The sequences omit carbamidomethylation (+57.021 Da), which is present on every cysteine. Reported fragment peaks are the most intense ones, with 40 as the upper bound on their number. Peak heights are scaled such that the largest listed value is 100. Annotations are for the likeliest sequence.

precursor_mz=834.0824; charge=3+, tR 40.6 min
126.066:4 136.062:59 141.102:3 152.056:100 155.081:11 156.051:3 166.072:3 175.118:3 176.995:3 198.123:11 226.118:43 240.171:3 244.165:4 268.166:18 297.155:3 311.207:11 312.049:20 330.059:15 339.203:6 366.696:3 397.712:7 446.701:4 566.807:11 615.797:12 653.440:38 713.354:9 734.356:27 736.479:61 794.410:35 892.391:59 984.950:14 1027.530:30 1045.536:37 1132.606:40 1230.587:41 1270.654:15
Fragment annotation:
m/z 141.102: a2
m/z 155.081: int PG
m/z 198.123: int PQ-CO
m/z 226.118: int PQ
m/z 244.165: y2
m/z 268.166: int PGL
m/z 297.155: b3
m/z 339.203: int PGLA
m/z 397.712: y7-H3PO4^2
m/z 446.701: y7^2
m/z 566.807: y11-H3PO4^2
m/z 615.797: y11^2
m/z 734.356: b8
m/z 794.410: y7-H3PO4
m/z 892.391: y7
m/z 1027.530: b11-H2O
m/z 1045.536: b11
m/z 1132.606: y11-H3PO4
m/z 1230.587: y11
m/z 1270.654: b13
Top candidate: APQAGAHTPLTPQPGLAPQQQS[+79.9663]PK
Certainty: 90%
Could also be: n/a
Modified residues: phosphorylation on S22
Bonds covered: 6 of 23
Measured neutral mass: 2499.225 Da
Order taken from the database: A1-Q3, A4-T8, P9-T11, P12-Q13, P14-A17, P18-S22, P23-K24

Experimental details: Species: Homo sapiens. The sample: material: cancer cell line. Proteolysis was carried out with trypsin. Instrument = Q Exactive Plus.